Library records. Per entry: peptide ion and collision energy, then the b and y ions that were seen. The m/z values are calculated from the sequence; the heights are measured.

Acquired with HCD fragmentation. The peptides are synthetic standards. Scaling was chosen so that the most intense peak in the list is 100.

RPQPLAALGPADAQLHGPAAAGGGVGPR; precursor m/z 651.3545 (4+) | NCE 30
175.119: 2% y1
240.140: 6% b4^2+
243.145: 1% y5^2+
254.161: 5% b2
272.172: 1% y2
296.682: 5% b5^2+
329.193: 7% y3
332.200: 22% b6^2+
335.685: 1% y8^2+
367.719: 32% b7^2+
382.220: 5% b3
424.261: 10% b8^2+
452.772: 18% b9^2+
455.249: 3% y11^2+
483.759: 2% y12^2+
485.283: 3% y5
501.298: 1% b10^2+
542.305: 6% y6
552.289: 10% y13^2+
566.961: 69% y19^3+
585.968: 20% y20^3+
592.357: 8% b5
594.330: 1% b12^2+
599.326: 23% y7
608.831: 4% y14^2+
623.662: 4% y21^3+
663.394: 32% b6
670.363: 13% y8
672.860: 6% y15^2+
708.379: 17% y16^2+
734.431: 100% b7
741.400: 7% y9
765.892: 32% y17^2+
801.411: 26% y18^2+
812.437: 3% y10
847.515: 34% b8
849.937: 86% y19^2+
878.448: 69% y20^2+
904.536: 42% b9
909.490: 9% y11
931.505: 2% b19^2+
934.990: 7% y21^2+
966.512: 19% y12
967.024: 2% b20^2+
970.508: 2% y22^2+
1006.027: 2% y23^2+
1103.570: 11% y13
1216.655: 2% y14

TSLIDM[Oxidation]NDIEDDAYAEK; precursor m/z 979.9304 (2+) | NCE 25
147.113: 18% y1
189.087: 13% b2
276.155: 26% y2
302.171: 99% b3
347.193: 58% y3
415.255: 37% b4
510.256: 37% y4
530.282: 22% b5
581.293: 24% y5
677.317: 8% b6
696.320: 16% y6
715.293: 7% y12^2+
772.807: 15% y13^2+
791.360: 6% b7
811.347: 39% y7
829.349: 34% y14^2+
885.891: 38% y15^2+
906.387: 16% b8
929.407: 5% y16^2+
940.389: 75% y8
1019.471: 9% b9
1053.474: 36% y9
1148.514: 5% b10
1168.500: 30% y10
1263.541: 3% b11
1282.543: 43% y11
1378.568: 4% b12
1429.579: 30% y12
1449.605: 6% b13
1544.606: 100% y13
1612.668: 4% b14
1657.690: 15% y14
1683.705: 2% b15
1770.774: 1% y15
1812.748: 2% b16

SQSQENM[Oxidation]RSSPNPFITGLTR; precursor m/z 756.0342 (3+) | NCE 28
175.119: 6% y1
216.098: 63% b2
276.167: 2% y2
303.130: 10% b3
446.272: 15% y4
452.766: 50% y8^2+
532.725: 3% b9^2+
547.320: 46% y5
558.314: 22% y10^2+
560.231: 3% b5
576.241: 6% b10^2+
624.767: 2% b11^2+
660.404: 48% y6
681.789: 13% b12^2+
730.315: 6% b13^2+
796.914: 9% y14^2+
803.849: 8% b14^2+
807.472: 21% y7
853.936: 24% y15^2+
904.525: 95% y8
918.457: 32% y16^2+
982.486: 23% y17^2+
1026.002: 100% y18^2+
1115.621: 24% y10
1151.475: 28% b10
1362.570: 12% b12

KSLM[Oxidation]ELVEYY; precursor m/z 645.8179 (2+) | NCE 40
182.081: 100% y1
303.152: 5% b5^2+
329.218: 5% b3
345.145: 39% y2
359.694: 2% b6^2+
476.254: 5% b4
605.296: 30% b5
718.380: 33% b6
817.449: 22% b7
946.491: 16% b8

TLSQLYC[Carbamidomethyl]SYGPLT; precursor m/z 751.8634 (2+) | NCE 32
215.139: 100% b2
302.171: 7% b3
330.202: 16% y3
387.224: 8% y4
430.230: 11% b4
543.314: 11% b5